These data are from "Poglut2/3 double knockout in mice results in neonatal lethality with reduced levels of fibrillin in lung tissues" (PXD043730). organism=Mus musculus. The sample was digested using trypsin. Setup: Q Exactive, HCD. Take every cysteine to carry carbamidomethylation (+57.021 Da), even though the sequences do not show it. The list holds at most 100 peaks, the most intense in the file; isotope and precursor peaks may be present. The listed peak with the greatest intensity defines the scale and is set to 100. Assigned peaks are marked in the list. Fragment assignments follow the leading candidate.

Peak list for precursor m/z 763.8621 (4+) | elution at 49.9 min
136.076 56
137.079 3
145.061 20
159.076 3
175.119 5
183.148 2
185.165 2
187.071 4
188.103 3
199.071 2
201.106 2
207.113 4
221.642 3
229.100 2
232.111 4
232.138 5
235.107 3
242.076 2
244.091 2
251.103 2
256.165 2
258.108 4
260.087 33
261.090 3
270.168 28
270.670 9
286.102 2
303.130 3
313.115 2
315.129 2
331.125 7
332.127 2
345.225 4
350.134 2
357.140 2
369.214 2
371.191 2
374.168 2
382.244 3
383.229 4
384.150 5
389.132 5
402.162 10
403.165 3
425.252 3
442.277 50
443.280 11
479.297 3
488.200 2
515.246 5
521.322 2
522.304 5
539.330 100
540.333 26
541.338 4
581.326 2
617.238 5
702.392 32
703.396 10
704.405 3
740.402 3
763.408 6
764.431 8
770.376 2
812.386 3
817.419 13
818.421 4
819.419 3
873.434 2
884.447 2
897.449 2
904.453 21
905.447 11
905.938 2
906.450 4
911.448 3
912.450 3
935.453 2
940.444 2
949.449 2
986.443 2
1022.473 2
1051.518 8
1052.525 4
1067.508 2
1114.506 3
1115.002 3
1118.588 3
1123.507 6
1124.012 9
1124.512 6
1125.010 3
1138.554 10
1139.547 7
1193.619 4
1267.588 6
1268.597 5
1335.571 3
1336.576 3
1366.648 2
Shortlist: unknown
Precursor neutral mass: 3051.419 Da